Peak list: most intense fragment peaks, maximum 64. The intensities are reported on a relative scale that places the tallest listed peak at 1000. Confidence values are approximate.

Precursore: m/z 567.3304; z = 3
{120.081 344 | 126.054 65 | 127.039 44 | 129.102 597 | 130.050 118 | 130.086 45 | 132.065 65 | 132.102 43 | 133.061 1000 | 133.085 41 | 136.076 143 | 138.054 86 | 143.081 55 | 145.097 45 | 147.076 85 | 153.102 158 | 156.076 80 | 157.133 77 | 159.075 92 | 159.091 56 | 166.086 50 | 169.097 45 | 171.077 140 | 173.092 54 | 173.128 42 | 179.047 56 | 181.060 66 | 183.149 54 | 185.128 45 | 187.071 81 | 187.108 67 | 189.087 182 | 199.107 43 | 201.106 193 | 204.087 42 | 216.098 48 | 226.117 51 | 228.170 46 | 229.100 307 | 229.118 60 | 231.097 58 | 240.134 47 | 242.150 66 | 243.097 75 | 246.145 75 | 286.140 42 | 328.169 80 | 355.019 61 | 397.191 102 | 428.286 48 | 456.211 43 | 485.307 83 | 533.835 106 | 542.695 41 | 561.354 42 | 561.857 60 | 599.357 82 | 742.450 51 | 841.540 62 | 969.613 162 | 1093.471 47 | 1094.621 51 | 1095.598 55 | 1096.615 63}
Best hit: KVSLKTALQPMVSALN
Conf.: 99%
Modified residues: none; Formula: C75H134N20O22S; Theoretical neutral mass: 1698.9702 Da; Mass error: -0.5 ppm; Share of listed intensity explained: 28%; Bond coverage: 8 of 15; From protein: Uromodulin (UMOD, P07911); Protein positions: 432-447; Neutral mass: 1698.969 Da
Marked peaks: 133.061 -> y1, 228.170 -> b2, 229.118 -> y2-NH3, 246.145 -> y2, 328.169 -> int PMV, 428.286 -> b4, 485.307 -> b9++, 533.835 -> b10++, 599.357 -> b11++, 841.540 -> b8, 969.613 -> b9

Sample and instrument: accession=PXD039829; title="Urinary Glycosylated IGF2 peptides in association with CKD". The specimen is from Homo sapiens. Conditions of this sample: material: urine; method: CE-MS/MS, Orbitrap Velos, positive mode, HCD. Prep note: protease digestion skipped.